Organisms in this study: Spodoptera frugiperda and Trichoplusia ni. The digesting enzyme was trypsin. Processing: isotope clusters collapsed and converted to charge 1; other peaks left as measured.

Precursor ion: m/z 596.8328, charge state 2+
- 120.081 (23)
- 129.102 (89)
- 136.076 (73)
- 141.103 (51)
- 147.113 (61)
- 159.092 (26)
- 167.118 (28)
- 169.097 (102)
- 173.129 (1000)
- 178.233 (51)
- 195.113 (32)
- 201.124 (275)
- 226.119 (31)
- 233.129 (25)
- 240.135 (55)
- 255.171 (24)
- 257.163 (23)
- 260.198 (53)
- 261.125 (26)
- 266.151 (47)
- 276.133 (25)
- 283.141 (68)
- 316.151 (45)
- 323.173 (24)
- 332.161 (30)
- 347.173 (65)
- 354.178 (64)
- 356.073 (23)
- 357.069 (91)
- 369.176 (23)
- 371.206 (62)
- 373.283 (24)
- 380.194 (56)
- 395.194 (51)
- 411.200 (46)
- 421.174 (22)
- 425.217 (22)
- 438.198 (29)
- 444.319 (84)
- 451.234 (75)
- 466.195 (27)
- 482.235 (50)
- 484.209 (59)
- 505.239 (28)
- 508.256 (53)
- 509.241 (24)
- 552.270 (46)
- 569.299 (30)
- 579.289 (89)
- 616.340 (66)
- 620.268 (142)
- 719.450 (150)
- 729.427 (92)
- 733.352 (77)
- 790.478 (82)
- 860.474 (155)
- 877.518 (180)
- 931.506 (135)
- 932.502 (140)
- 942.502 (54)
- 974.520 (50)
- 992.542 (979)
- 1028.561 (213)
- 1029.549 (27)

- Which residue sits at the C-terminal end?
  Lysine, written K.

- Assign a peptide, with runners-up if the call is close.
  #1 TVDSAFQAIIK (secure)

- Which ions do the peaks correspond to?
  imm. F	120.081
y1-H2O	129.102
y1	147.113
a2	173.129
b2	201.124
y2	260.198
int. FQ	276.133
b3	316.151
int. AFQ	347.173
y3	373.283
int. DSAF	421.174
y4	444.319
y6	719.450
y7	790.478
y8	877.518
y9	992.542

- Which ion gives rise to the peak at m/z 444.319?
  Assignment for m/z 444.319: y4, i.e. the last 4 residues (AIIK), charge 1+.

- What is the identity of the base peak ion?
  You are looking at a2 at m/z 173.129, which corresponds to the first 2 residues (TV), charge 1+, minus CO.

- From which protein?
  CRAL-TRIO domain-containing protein C3H8.02 (LOC113508416, A0A7E5X3M3, Trichoplusia ni), residues 46 to 56.

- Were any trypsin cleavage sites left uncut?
  No missed cleavages.